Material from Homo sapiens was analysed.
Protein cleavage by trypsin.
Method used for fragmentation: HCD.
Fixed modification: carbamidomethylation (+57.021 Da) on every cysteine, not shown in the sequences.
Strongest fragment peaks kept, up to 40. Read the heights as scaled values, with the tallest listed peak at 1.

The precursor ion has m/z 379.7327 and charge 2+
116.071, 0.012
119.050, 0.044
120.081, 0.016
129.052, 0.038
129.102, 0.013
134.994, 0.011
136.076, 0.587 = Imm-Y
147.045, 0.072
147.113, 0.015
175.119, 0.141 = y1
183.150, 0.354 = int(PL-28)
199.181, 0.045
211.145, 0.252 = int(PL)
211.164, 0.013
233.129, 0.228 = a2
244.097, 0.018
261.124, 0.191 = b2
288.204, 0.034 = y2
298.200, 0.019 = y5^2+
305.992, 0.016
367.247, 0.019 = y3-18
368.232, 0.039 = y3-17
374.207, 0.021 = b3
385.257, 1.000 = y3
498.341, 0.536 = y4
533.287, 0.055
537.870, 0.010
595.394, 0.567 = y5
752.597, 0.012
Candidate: YPLPLR
Probability correct: 99%
Monoisotopic mass: 757.4487 Da
Precursor error: +2.9 ppm
Share of listed intensity explained: 91%
Source protein: Structure-specific endonuclease subunit MUS81 (MUS81, Q96NY9)
Position in protein: 53-58